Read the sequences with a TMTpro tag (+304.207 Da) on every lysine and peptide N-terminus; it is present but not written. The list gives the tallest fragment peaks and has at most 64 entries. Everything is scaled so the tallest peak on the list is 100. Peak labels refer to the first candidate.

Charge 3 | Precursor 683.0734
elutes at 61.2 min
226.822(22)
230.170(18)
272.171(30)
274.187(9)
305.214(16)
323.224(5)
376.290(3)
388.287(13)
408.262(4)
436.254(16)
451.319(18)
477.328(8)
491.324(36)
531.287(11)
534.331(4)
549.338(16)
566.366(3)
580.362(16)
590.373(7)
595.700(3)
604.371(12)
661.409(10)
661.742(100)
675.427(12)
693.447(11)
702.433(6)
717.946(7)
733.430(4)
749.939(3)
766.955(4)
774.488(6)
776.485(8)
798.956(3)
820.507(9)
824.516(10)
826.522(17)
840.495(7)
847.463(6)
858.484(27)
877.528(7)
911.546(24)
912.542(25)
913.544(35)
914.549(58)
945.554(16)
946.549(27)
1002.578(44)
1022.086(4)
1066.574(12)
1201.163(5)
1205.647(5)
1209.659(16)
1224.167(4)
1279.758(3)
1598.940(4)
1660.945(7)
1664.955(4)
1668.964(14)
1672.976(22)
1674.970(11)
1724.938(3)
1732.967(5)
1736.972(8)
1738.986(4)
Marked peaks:
y1: 451.32
y2: 580.36
y3: 693.45
y6: 1066.57
y7++: 749.94
b1: 436.25
b2: 549.34
b3++: 491.32
b5++: 604.37
b8++: 798.96
y4-CH4SO: 776.49
y6-CH4SO: 1002.58
y7-CH4SO++: 717.95
a1: 408.26
parent-CH4SO+++: 661.74
tag ion: 305.21
Best match: MLKPEM[Oxidation]IEK
Confidence: very strong
Modifications: oxidation on M6
Formula: C73[13C]21H162N14[15N]6O24S2
Theoretical neutral mass: 2046.2039 Da
Bond coverage: 7 of 8
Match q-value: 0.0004
Residues whose order the peaks leave open: P4-E5

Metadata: Digest: trypsin. Mass spectrometer: Orbitrap Fusion Lumos.